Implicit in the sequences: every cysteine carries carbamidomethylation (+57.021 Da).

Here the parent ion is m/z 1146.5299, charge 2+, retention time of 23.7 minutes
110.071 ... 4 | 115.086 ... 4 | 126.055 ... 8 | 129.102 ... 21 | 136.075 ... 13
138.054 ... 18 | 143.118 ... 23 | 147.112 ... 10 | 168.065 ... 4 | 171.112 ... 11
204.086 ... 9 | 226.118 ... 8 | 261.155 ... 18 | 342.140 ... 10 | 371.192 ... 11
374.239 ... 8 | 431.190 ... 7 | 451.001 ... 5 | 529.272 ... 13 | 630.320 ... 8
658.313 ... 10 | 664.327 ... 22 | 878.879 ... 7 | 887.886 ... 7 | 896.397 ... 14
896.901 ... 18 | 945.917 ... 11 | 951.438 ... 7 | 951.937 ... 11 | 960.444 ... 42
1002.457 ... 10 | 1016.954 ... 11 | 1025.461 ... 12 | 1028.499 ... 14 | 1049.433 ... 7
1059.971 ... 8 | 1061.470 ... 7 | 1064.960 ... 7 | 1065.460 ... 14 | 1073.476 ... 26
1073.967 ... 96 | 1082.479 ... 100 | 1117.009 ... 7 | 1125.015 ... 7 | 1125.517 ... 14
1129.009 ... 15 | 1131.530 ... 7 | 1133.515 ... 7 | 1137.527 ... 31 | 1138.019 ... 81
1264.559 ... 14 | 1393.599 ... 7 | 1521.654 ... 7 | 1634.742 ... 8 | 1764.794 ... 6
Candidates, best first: no confident match

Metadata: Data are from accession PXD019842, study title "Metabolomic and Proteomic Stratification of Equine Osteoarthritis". Source species: Equus caballus. Enzyme used for proteolysis: trypsin. Spectrometer: Q Exactive.